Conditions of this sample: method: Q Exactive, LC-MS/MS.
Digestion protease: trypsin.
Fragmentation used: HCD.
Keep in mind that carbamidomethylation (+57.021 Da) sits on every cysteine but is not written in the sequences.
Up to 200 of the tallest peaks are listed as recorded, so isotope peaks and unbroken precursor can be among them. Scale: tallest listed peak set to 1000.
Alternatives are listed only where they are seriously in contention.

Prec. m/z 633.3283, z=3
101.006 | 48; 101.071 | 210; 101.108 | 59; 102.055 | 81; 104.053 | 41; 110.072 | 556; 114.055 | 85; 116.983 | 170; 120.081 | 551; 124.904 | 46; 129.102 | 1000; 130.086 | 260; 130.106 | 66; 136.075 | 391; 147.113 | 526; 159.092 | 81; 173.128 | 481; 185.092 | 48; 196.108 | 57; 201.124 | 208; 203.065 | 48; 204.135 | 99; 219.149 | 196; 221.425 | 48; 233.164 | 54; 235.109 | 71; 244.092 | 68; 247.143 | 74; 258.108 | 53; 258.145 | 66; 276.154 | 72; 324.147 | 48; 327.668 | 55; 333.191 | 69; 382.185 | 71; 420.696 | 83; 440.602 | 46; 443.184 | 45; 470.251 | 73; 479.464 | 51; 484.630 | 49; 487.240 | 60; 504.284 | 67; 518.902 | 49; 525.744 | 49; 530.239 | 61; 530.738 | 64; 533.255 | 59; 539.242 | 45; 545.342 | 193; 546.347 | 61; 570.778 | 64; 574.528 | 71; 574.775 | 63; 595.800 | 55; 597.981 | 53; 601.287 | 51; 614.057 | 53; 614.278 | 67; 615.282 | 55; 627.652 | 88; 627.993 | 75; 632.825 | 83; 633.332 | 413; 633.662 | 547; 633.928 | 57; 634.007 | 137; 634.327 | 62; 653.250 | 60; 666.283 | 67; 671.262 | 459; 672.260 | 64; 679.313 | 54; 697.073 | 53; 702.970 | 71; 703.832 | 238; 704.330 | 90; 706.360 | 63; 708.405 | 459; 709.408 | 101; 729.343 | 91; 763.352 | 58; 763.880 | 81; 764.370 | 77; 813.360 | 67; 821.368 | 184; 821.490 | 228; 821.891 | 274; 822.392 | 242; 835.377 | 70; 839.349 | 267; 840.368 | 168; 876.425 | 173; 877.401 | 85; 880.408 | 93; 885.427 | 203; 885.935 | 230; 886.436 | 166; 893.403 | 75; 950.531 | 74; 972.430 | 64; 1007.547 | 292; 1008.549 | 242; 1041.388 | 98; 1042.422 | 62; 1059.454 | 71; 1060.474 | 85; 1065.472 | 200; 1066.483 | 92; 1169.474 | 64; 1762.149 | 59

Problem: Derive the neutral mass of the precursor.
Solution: 1896.963 Da, from (m/z − 1.00728) × 3.

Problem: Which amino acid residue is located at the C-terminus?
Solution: Residue: lysine (K).

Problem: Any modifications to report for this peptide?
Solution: Yes, it carries deamidation on N3.

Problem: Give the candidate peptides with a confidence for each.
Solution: KKN[Deamidated]DFEQGELYLREK
Estimated confidence: firm

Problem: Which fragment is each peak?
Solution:
129.102  b2²⁺
120.081  F immonium
147.113  y1
708.405  y5
136.075  Y immonium
1007.547  y8
130.086  y1-NH3
1008.549  y8+i
885.935  y14²⁺+i
821.490  y6
101.071  Q immonium
885.427  y14²⁺
545.342  y4
876.425  b14²⁺
886.436  y14²⁺+2i
709.408  y5+i
627.652  p-NH3³⁺
1060.474  b9-NH3
763.880  y12²⁺
102.055  E immonium
627.993  p-NH3³⁺+i
950.531  y7
276.154  y2
382.185  b6²⁺
1059.454  b9-H2O
504.284  y8²⁺
258.145  y2-H2O
530.738  b9-NH3²⁺
706.360  y11²⁺
530.239  b9-H2O²⁺
546.347  y4+i
101.108  a1
763.352  b6
258.108  internal EQ
539.242  b9²⁺

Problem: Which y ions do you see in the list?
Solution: y1, y2, y4, y5, y6, y7, y8, y11, y12 and y14.